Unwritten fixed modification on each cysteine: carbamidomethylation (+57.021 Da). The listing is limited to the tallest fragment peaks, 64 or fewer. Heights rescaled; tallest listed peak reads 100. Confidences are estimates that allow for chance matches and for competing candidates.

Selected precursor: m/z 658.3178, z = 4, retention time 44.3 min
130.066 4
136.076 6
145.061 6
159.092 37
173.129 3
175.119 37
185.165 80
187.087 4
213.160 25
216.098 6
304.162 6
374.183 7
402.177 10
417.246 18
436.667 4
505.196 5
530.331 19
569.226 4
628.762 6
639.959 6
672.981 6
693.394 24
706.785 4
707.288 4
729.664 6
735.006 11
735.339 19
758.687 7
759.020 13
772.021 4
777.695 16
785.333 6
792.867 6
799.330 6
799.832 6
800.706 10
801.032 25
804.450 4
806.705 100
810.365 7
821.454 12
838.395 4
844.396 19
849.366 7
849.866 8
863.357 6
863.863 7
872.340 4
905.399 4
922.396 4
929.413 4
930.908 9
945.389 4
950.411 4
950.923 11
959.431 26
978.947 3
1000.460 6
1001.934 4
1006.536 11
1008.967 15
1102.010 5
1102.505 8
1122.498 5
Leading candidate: VLSGAWVGFEHAGFQGQQYILER plus a calcium ion in place of two protons (+37.947 Da), site not determined
Match confidence: 90%
Organism: Homo sapiens
What each peak is: 136.076 is imm. Y | 145.061 is internal SG | 159.092 is imm. W | 175.119 is y1 | 185.165 is a2 | 213.160 is b2 | 216.098 is internal SGA | 304.162 is y2 | 402.177 is internal SGAW | 417.246 is y3 | 530.331 is y4 | 639.959 is y16^3 | 672.981 is y17^3 | 693.394 is y5 | 735.006 is y18^3 | 735.339 is y18^3+i | 758.687 is y19^3 | 759.020 is y19^3+i | 777.695 is y20^3 | 806.705 is y21^3 | 821.454 is y6 | 844.396 is y22^3 | 905.399 is b17^2 | 950.923 is y16-NH3^2 | 959.431 is y16^2 | 1000.460 is y17-NH3^2 | 1006.536 is y8 | 1008.967 is y17^2 | 1102.010 is y18^2 | 1102.505 is y18^2+i

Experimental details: Source organism: Homo sapiens. Protease: trypsin. Instrument: Q Exactive, HCD.